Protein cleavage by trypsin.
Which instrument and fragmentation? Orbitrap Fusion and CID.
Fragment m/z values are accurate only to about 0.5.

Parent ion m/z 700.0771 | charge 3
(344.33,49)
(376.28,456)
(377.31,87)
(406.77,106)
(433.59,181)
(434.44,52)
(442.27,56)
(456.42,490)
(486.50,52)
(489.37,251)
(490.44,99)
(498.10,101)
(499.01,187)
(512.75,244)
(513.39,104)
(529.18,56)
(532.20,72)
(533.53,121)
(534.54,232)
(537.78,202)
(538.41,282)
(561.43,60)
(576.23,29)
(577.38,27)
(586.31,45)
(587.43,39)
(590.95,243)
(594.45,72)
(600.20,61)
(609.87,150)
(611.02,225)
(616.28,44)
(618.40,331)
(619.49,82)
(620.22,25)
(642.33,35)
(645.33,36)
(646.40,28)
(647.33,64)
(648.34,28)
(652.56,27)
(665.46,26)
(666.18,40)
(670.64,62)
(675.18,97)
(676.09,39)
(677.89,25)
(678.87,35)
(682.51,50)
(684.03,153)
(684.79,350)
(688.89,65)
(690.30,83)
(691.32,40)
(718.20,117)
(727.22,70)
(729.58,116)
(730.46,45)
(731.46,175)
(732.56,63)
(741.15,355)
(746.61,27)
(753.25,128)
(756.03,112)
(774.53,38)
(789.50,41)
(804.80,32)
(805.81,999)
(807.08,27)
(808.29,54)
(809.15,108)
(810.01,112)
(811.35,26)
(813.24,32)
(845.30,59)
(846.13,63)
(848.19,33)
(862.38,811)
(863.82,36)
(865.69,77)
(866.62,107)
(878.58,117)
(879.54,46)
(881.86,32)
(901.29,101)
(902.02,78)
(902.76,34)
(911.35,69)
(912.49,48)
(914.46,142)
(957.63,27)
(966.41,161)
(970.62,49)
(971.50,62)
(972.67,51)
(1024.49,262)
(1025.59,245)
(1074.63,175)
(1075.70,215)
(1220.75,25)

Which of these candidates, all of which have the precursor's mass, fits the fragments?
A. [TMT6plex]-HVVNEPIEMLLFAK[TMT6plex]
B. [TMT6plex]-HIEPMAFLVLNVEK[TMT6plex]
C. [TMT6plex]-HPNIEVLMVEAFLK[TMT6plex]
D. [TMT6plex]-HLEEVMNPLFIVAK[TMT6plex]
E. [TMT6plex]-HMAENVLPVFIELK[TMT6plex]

E, peptide [TMT6plex]-HMAENVLPVFIELK[TMT6plex]. Totals of matched b and y ions: 6 for A, 6 for B, 8 for C, 5 for D and 22 for E.

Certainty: very high, 99%
Identified fragments:
ion	m/z
y(1)	376.28
y(1) 13C	377.31
b(5)++	406.77
b(6)++	456.42
y(2)	489.37
y(2) 13C	490.44
b(7)++	512.75
y(7)++	537.78
b(8)++	561.43
y(8)++	594.45
b(9)++	611.02
y(3)	618.40
y(3) 13C	619.49
b(10)++	684.79
y(4)	731.46
y(4) 13C	732.56
b(11)++	741.15
b(12)++	805.81
b(13)++	862.38
y(13)++	866.62
y(5)	878.58
y(5) 13C	879.54
b(6)	911.35
b(6) 13C	912.49
b(7)	1024.49
y(7)	1074.63
b(9)	1220.75